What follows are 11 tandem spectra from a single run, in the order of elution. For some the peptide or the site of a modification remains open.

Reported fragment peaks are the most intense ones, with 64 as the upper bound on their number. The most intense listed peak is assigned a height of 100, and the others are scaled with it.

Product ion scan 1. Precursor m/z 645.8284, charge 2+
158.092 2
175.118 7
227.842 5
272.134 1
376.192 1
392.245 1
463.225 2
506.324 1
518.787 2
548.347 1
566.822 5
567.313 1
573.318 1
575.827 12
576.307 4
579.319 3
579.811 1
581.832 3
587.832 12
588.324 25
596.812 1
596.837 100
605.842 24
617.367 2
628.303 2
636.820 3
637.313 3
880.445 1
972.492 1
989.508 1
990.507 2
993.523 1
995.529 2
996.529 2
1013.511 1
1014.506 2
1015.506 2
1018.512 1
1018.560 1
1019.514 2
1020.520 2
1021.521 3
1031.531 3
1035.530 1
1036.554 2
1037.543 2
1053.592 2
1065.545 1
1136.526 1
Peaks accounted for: 158.09 [y1-NH3]; 175.12 [y1]; 272.13 [y2-NH3]; 376.19 [y3]; 392.25 [b1]; 463.23 [y4]; 548.35 [b2]; 576.31 [y5]; 596.84 [prec-H3PO4++]; 617.37 [b3-H3PO4]; 636.82 [prec-H2O++]; 637.31 [prec-NH3++]; 1018.56 [b7-H3PO4]
Candidate sequences:
* [TMTpro]-SRS[Phospho]LSSNR | firm
Bond coverage: 6 of 7
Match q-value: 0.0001
Residues the ladder does not order: S6-N7

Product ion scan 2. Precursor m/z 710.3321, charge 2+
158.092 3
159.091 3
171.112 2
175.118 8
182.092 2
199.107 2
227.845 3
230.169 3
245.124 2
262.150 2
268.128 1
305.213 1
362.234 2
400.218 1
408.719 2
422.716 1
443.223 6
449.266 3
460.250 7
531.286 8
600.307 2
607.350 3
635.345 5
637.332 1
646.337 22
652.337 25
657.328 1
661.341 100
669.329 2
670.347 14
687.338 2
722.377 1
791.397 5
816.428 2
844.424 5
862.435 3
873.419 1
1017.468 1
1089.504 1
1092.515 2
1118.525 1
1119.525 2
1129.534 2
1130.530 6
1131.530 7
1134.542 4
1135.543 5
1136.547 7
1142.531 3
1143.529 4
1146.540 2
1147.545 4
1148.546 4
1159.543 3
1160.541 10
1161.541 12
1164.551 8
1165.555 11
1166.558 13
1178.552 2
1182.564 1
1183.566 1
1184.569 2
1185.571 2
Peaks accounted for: 158.09 [y1-NH3]; 159.09 [imm. W]; 171.11 [int(PT-CO)]; 175.12 [y1]; 199.11 [int(PT)]; 245.12 [y2-NH3]; 262.15 [y2]; 305.21 [whole tag]; 362.23 [b1]; 443.22 [y4-NH3]; 449.27 [b2]; 460.25 [y4]; 531.29 [y5]; 600.31 [y6-H3PO4]; 607.35 [a3]; 635.35 [b3]; 661.34 [prec-H3PO4++]; 687.34 [y7-H3PO4]; 722.38 [b4]; 791.40 [b5-H3PO4]; 862.44 [b6-H3PO4]; 873.42 [y8-H3PO4]
Candidate sequences:
* [TMTpro]-GSWSS[Phospho]APTSR | firm
Bond coverage: 8 of 9
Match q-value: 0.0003
Residues the ladder does not order: P7-T8

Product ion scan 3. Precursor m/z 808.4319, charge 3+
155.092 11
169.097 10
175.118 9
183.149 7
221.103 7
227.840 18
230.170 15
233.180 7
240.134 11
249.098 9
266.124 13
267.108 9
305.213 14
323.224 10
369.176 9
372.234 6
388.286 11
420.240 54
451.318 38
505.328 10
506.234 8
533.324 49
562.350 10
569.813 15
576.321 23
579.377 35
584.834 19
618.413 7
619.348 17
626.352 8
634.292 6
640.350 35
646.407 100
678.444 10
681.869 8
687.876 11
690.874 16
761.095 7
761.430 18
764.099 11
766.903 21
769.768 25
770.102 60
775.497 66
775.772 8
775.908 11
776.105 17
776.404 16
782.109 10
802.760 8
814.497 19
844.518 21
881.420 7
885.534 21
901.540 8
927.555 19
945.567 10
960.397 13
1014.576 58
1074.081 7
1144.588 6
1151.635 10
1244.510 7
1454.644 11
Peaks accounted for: 169.10 [int(PA)]; 240.13 [int(PAA)]; 249.10 [int(EH-H2O)]; 266.12 [int(HQ)]; 267.11 [int(EH)]; 305.21 [whole tag]; 369.18 [int(PAAE)]; 420.24 [b1]; 451.32 [y1]; 505.33 [a2]; 506.23 [int(PAAEH)]; 533.32 [b2]; 562.35 [y2-NH3]; 576.32 [b8++]; 579.38 [y2]; 618.41 [a3]; 634.29 [int(PAAEHQ)]; 640.35 [b9++]; 646.41 [b3]; 678.44 [y3]; 681.87 [b10-H2O++]; 690.87 [b10++]; 775.50 [y4]; 775.77 [prec-H3PO4+++]; 775.91 [b12-H3PO4++]; 776.11 [prec-H3PO4+++ iso1]; 776.40 [b12-H3PO4++ iso1]; 802.76 [prec-NH3+++]; 814.50 [b5]; 844.52 [y5-H3PO4]; 885.53 [b6]; 945.57 [y6-H3PO4]; 1014.58 [b7]; 1144.59 [y7]; 1151.64 [b8]
Candidate sequences:
* [TMTpro]-DILPAAEHQTTS[Phospho]PVQK[TMTpro] | good
Bond coverage: 13 of 15
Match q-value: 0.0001
Residues the ladder does not order: P4-A5, T11-S12

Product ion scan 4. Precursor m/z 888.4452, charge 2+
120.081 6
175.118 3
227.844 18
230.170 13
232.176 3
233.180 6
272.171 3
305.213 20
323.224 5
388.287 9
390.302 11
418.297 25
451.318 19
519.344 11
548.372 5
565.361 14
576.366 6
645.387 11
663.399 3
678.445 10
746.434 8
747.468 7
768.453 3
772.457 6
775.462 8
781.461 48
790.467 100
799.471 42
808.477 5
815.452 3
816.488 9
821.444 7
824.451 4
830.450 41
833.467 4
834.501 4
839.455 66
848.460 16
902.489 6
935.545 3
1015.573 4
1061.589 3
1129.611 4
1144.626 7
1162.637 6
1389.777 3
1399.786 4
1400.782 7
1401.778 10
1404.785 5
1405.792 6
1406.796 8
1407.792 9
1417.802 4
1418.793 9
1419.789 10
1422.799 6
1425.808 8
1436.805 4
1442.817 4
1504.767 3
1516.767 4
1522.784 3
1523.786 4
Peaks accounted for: 305.21 [whole tag]; 390.30 [a1]; 418.30 [b1]; 451.32 [y1]; 519.34 [b2]; 548.37 [a3]; 565.36 [y2]; 576.37 [b3]; 645.39 [b4-H3PO4]; 678.45 [y3]; 746.43 [b5-H3PO4]; 747.47 [y4-H3PO4]; 833.47 [b6-H3PO4]; 834.50 [y5-H3PO4]; 839.46 [prec-H3PO4++]; 935.55 [y6-H3PO4]
Candidate sequences:
* [TMTpro]-LTGS[Phospho]TSS[Phospho]LNK[TMTpro] | fair
* [TMTpro]-LTGST[Phospho]SS[Phospho]LNK[TMTpro] | speculative

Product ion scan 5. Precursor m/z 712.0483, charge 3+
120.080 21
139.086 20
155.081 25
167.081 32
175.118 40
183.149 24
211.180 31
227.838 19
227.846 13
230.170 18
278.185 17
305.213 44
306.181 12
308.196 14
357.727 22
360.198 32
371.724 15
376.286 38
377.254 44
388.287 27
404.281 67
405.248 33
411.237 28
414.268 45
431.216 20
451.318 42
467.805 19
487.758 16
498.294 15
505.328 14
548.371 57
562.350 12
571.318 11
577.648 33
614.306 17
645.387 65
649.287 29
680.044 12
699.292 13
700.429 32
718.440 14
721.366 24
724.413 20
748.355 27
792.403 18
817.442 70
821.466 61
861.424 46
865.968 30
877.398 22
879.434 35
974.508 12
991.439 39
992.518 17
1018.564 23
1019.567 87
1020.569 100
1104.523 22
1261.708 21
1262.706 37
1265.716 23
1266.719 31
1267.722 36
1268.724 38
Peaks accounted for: 305.21 [whole tag]; 451.32 [y1]; 548.37 [y2]; 718.44 [y4-H3PO4]; 721.37 [b4]; 792.40 [b5]; 861.42 [b6-H2O]; 879.43 [b6]; 974.51 [b7-H2O]; 992.52 [b7]
Candidate sequences:
* [TMTpro]-AESEASLLNVST[Phospho]PK[TMTpro] | tentative
* [TMTpro]-AESEASLLNVS[Phospho]TPK[TMTpro] | speculative

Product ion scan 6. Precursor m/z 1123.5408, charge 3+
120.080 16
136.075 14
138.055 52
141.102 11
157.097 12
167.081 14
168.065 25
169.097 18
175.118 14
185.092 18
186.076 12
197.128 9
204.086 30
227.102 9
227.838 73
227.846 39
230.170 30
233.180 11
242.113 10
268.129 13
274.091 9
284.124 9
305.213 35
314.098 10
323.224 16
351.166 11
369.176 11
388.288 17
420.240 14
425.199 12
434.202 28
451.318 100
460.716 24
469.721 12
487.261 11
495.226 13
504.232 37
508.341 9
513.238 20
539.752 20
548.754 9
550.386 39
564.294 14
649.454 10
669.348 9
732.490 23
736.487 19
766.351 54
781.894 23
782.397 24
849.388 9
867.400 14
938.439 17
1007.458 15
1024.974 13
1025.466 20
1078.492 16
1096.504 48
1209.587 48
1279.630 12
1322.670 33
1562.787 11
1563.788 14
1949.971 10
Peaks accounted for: 305.21 [whole tag]; 420.24 [b1]; 451.32 [y1]; 550.39 [y2]; 564.29 [b3]; 649.45 [y3]; 736.49 [y4]; 766.35 [b5]; 781.89 [y12-H3PO4++]; 782.40 [y12-H3PO4++ iso1]; 849.39 [b6-H2O]; 867.40 [b6]; 938.44 [b7]; 1007.46 [b8-H2O]; 1025.47 [b8]; 1078.49 [b9-H2O]; 1096.50 [b9]; 1209.59 [b10]; 1279.63 [y9-H3PO4]; 1322.67 [b11]; 1562.79 [y12-H3PO4]; 1563.79 [y12-H3PO4 iso1]
Candidate sequences:
* [TMTpro]-DSGSDTASAIIPSTTPSVDS[Phospho]DDESVVK[TMTpro] | good
* [TMTpro]-DSGSDTASAIIPSTTPS[Phospho]VDSDDESVVK[TMTpro] | speculative
Bond coverage: 13 of 26
Residues the ladder does not order: S2-G3, S4-D5, P12-E23

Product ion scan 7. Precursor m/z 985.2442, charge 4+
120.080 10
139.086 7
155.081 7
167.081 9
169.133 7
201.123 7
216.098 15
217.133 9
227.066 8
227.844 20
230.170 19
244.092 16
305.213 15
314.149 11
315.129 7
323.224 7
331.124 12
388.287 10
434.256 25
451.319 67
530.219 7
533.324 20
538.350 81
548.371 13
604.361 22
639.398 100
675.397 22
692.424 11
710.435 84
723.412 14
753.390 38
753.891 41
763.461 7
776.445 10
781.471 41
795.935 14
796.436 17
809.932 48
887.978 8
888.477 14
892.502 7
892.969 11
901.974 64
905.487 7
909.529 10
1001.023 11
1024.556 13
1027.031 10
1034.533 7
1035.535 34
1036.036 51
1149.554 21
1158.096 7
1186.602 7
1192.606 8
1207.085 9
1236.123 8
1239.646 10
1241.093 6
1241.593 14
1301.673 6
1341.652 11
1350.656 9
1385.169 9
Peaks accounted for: 120.08 [imm. F]; 201.12 [int(VT)]; 216.10 [int(SQ)]; 244.09 [int(QD)]; 305.21 [whole tag]; 315.13 [int(DQA)]; 331.12 [int(SQD)]; 434.26 [b1]; 451.32 [y1]; 533.32 [b2]; 538.35 [y2]; 604.36 [b3]; 639.40 [y3]; 675.40 [b4]; 692.42 [y4-H2O]; 710.44 [y4]; 753.39 [b11++]; 753.89 [b11++ iso1]; 763.46 [y5-H2O]; 776.45 [b5]; 781.47 [y5]; 809.93 [b12++]; 892.50 [y6-NH3]; 892.97 [b14-H2O++]; 901.97 [b14++]; 905.49 [b6]; 909.53 [y6]; 1001.02 [b16++]; 1024.56 [y7]; 1034.53 [b7]; 1035.54 [b17-H3PO4++]; 1036.04 [b17-H3PO4++ iso1]; 1149.55 [b8]; 1239.65 [y9]; 1241.09 [b20-H2O++]; 1241.59 [b20-NH3++]; 1341.65 [b22-NH3++]; 1385.17 [b23-NH3++]
Candidate sequences:
* [TMTpro]-EVAATEEDVTRLPSPTS[Phospho]PFSSLSQDQAATSK[TMTpro] | good
* [TMTpro]-EVAATEEDVTRLPS[Phospho]PTSPFSSLSQDQAATSK[TMTpro] | speculative
Bond coverage: 20 of 30
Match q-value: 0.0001
Residues the ladder does not order: V9-R11, P13-S14, P15-T16, S17-L22, S23-Q24

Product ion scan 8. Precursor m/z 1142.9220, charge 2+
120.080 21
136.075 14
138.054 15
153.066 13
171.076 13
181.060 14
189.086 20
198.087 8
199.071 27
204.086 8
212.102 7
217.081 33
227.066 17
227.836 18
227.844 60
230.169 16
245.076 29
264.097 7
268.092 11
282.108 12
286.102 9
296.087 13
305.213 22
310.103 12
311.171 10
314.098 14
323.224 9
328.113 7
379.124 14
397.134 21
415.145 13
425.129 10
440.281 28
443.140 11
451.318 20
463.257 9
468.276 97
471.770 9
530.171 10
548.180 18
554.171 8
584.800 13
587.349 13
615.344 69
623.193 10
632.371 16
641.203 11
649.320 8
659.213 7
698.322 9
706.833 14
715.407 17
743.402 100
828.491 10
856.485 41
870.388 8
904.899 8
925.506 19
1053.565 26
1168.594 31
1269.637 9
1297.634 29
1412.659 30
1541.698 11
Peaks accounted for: 120.08 [imm. F]; 136.08 [imm. Y]; 189.09 [int(ES-CO)]; 199.07 [int(ES-H2O)]; 217.08 [int(ES)]; 245.08 [y2-H2O]; 305.21 [whole tag]; 440.28 [a1]; 468.28 [b1]; 548.18 [y5-H3PO4]; 587.35 [a2]; 615.34 [b2]; 715.41 [a3]; 743.40 [b3]; 828.49 [a4]; 856.49 [b4]; 925.51 [b5-H3PO4]; 1053.57 [b6-H3PO4]; 1168.59 [b7-H3PO4]; 1297.63 [b8-H3PO4]; 1412.66 [b9-H3PO4]; 1541.70 [b10-H3PO4]
Candidate sequences:
* [TMTpro]-YFQIS[Phospho]QDEDESES[Phospho]ED | tentative
* [TMTpro]-YFQIS[Phospho]QDEDES[Phospho]ESED | tentative

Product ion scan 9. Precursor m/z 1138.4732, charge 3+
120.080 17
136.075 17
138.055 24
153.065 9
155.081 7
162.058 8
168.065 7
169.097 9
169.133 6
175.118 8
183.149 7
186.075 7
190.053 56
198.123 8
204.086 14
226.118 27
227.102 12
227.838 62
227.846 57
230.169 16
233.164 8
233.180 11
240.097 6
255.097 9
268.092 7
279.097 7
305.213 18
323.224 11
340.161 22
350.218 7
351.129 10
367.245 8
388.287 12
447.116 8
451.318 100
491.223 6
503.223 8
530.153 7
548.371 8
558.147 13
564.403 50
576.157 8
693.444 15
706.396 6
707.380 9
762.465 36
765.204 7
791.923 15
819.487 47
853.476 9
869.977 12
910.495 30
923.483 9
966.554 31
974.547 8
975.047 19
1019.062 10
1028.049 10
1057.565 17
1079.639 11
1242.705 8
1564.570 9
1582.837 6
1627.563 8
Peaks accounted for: 120.08 [imm. F]; 136.08 [imm. Y]; 305.21 [whole tag]; 340.16 [int(PQN)]; 367.25 [int(PLR)]; 451.32 [y1]; 503.22 [int(PQNY)]; 564.40 [y2]; 693.44 [y3]; 706.40 [int(PLRPQN)]; 853.48 [y4]; 910.50 [y5]; 1057.57 [y6]
Candidate sequences:
* [Acetyl]-MEDS[Phospho]MDMDMS[Phospho]PLRPQNYLFGC[Carbamidomethyl]ELK[TMTpro] | fair
* [Acetyl]-MEDSMDMDMS[Phospho]PLRPQNY[Phospho]LFGC[Carbamidomethyl]ELK[TMTpro] | speculative

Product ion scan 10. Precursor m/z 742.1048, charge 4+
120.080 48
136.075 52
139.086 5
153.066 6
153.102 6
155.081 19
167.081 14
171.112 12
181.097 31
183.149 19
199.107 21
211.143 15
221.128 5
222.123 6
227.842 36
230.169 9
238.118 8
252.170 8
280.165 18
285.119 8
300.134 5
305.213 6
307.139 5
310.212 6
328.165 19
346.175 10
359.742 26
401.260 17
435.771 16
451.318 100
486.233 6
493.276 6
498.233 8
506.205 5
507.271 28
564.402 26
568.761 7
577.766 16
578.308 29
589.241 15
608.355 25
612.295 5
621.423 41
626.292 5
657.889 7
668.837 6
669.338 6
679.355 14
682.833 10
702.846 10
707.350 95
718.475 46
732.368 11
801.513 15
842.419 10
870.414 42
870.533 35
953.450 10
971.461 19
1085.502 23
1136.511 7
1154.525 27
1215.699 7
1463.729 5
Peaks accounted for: 120.08 [imm. F]; 136.08 [imm. Y]; 155.08 [int(PG)]; 171.11 [int(GL)]; 181.10 [int(PT-H2O)]; 183.15 [int(PL-CO)]; 199.11 [int(PT)]; 211.14 [int(PL)]; 305.21 [whole tag]; 310.21 [int(PLV)]; 328.17 [int(PTF-H2O)]; 346.18 [int(PTF)]; 359.74 [y4++]; 401.26 [y5-H3PO4++]; 451.32 [y1]; 506.21 [int(PTFC[Carbamidomethyl])]; 507.27 [b2]; 564.40 [y2]; 578.31 [b3]; 621.42 [y3]; 679.36 [a4]; 702.85 [y9++]; 707.35 [b4]; 718.48 [y4]; 801.51 [y5-H3PO4]; 842.42 [a5]; 870.41 [b5]; 953.45 [b6-H2O]; 971.46 [b6]; 1085.50 [b7]; 1154.53 [b8-H3PO4]; 1463.73 [b11-H3PO4]
Candidate sequences:
* [TMTpro]-SDAEYTNS[Phospho]PLVPTFC[Carbamidomethyl]T[Phospho]PGLK[TMTpro] | firm
Bond coverage: 11 of 19
Residues the ladder does not order: S1-D2, S8-V11, P12-T16

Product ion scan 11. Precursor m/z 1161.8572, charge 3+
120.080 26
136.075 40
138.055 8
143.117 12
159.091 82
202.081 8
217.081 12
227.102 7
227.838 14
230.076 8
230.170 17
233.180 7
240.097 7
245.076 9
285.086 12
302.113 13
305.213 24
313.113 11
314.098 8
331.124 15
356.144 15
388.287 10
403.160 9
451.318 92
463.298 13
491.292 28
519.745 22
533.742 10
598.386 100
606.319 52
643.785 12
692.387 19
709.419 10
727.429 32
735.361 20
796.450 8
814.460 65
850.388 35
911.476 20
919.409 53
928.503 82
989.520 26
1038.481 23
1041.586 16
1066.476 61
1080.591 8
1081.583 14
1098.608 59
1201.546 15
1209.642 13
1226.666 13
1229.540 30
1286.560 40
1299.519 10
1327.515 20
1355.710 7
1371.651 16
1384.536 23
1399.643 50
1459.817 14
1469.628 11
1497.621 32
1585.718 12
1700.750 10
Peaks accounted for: 120.08 [imm. F]; 136.08 [imm. Y]; 159.09 [imm. W]; 202.08 [int(NS)]; 217.08 [int(DT)]; 230.08 [int(ND)]; 245.08 [int(DE)]; 302.11 [int(WD)]; 305.21 [whole tag]; 313.11 [int(DTN-H2O)]; 331.12 [int(DTN)]; 403.16 [int(WDT)]; 451.32 [y1]; 463.30 [a1]; 491.29 [b1]; 598.39 [y2]; 606.32 [b2]; 709.42 [y3-H2O]; 727.43 [y3]; 735.36 [b3]; 796.45 [y4-H2O]; 814.46 [y4]; 850.39 [b4]; 911.48 [y5-NH3]; 919.41 [b5-H3PO4]; 928.50 [y5]; 1041.59 [y6]; 1066.48 [b6-H3PO4]; 1080.59 [y7-H2O]; 1081.58 [y7-NH3]; 1098.61 [y7]; 1209.64 [y8-NH3]; 1226.67 [y8]; 1229.54 [b7-H3PO4]; 1286.56 [b8-H3PO4]; 1299.52 [a7]; 1327.52 [b7]; 1355.71 [y9]; 1384.54 [b8]; 1399.64 [b9-H3PO4]; 1469.63 [a9]; 1497.62 [b9]; 1585.72 [b10-H3PO4]; 1700.75 [b11-H3PO4]
Candidate sequences:
* [TMTpro]-WDEDS[Phospho]FYGLWDTNDEQGLNSEFK[TMTpro] | firm
Bond coverage: 16 of 22
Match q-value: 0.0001
Residues the ladder does not order: S5-Y7, W10-D14

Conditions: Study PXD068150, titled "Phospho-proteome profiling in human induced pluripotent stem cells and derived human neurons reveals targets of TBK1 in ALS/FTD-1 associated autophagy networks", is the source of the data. The sample was sourced from Homo sapiens. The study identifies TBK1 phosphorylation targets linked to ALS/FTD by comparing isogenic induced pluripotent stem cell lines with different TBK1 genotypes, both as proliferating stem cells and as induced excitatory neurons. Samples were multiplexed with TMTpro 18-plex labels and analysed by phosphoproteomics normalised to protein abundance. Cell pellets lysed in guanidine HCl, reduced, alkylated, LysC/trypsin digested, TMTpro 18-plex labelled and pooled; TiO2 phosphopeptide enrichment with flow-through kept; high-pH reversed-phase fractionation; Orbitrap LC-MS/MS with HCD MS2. The digest was prepared with trypsin. Frag. method: HCD.